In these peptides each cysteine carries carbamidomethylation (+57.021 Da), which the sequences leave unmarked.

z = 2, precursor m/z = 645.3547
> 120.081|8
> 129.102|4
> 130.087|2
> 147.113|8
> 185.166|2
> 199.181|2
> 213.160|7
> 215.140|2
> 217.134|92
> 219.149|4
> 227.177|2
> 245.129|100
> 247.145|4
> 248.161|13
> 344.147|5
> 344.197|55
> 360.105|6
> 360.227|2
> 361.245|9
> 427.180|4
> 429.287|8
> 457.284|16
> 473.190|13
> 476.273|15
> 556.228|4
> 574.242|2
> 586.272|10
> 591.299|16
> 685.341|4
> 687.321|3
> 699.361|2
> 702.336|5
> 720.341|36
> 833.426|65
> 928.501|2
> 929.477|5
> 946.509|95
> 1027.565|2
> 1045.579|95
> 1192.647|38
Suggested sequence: PFVLIEDDLTK
Estimated confidence: secure
Calculated monoisotopic mass: 1288.6915 Da | Bonds covered: 10 of 10 | From protein: Elongator complex protein 5 (LOC113503176, A0A7E5WKE4) | Taxon: Trichoplusia ni | Measured neutral mass: 1288.695 Da | Peptide ends: one end was not made by the enzyme
Ions assigned:
m/z 120.081: immonium F
m/z 129.102: y1-H2O
m/z 130.087: y1-NH3
m/z 147.113: y1
m/z 185.166: internal VL-CO
m/z 199.181: internal LI-CO
m/z 213.160: internal VL
m/z 215.140: internal LT
m/z 217.134: a2
m/z 219.149: internal FV-CO
m/z 227.177: internal LI
m/z 245.129: b2
m/z 247.145: internal FV
m/z 248.161: y2
m/z 344.147: internal DDL
m/z 344.197: b3
m/z 360.105: internal EDD
m/z 360.227: internal FVL
m/z 361.245: y3
m/z 429.287: a4
m/z 457.284: b4
m/z 473.190: internal IEDD
m/z 476.273: y4
m/z 591.299: y5
m/z 702.336: y6-H2O
m/z 720.341: y6
m/z 833.426: y7
m/z 928.501: y8-H2O
m/z 946.509: y8
m/z 1027.565: y9-H2O
m/z 1045.579: y9
m/z 1192.647: y10

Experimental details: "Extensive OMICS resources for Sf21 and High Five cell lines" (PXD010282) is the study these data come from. Species in the dataset: Spodoptera frugiperda and Trichoplusia ni. Conditions of this sample: strain: High Five; material: cells; extract: tryptic peptides, high pH reversed-phase prefractionated; method: MaxQuant Andromeda peak list, HCD FTMS. Enzyme used for proteolysis: trypsin. The peak lists were processed by MaxQuant, which moves fragments of known charge to their 1+ m/z.